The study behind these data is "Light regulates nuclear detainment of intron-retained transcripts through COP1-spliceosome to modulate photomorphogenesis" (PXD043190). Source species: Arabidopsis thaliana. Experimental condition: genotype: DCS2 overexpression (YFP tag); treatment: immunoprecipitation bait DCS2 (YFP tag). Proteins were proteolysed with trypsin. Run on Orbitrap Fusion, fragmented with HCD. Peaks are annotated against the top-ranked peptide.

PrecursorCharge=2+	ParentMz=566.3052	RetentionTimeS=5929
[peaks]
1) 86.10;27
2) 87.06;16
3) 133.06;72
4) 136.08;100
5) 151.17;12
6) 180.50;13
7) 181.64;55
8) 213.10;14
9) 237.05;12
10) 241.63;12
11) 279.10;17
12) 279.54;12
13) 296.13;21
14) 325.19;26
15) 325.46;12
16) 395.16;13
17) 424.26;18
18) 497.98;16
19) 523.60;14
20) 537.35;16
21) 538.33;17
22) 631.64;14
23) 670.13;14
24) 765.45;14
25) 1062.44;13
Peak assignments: 133.06: y1 +N; 296.13: y2 +Y; 325.19: b3 +NPI; 424.26: b4 +V; 537.35: b5 +L; 765.45: b7 +DL; 279.10: y2-NH3; 87.06: a1; 538.33: int(PIVLD); 86.10: imm L/I; 136.08: imm Y
Top candidate: NPIVLDLAYN
Probability correct: 0.99
Molecular formula: C52H82N12O16
Monoisotopic mass: 1130.5972 Da
Precursor mass error: -1.2 ppm
Cleavages seen: 6 of 9
Observed mass: 1130.596 Da